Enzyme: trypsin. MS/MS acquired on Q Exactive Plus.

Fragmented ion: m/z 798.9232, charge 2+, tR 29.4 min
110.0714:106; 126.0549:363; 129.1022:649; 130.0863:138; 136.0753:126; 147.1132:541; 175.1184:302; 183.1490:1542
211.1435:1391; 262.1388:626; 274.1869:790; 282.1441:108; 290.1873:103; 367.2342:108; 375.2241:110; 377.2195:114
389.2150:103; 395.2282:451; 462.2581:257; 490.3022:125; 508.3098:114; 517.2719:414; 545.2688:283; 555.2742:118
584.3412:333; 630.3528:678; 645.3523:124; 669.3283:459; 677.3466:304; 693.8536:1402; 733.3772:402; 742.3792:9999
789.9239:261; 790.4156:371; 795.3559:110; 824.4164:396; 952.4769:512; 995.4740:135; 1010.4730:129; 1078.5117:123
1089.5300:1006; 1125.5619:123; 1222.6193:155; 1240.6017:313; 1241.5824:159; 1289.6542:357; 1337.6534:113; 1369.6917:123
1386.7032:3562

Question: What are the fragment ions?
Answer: y1+ 147.1132, y2+ 262.1388, y3+ 375.2241, y4+ 462.2581, y6+ 677.3466, y7+ 824.4164, y8+ 952.4769, y9+ 1089.5300, y9++ 545.2688, y11+ 1289.6542, y12+ 1386.7032, y12++ 693.8536, y13++ 742.3792, b2+ 211.1435, b4+ 395.2282, b5+ 508.3098, b11+ 1222.6193, y1-H2O+ 129.1022, y1-NH3+ 130.0863, y13-H2O++ 733.3772, b3-H2O+ 290.1873, b4-H2O+ 377.2195, b5-H2O+ 490.3022, a2+ 183.1490, a4+ 367.2342, parent-H2O++ 789.9239, parent-NH3++ 790.4156, internal PPS 282.1441, imm(H) 110.0714

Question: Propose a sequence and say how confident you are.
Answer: IPPSIHQFSQSLDK (confident, 99%)

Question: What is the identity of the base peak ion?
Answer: m/z 742.3792 is identified as y13++, representing the last 13 residues (PPSIHQFSQSLDK), charge 2+.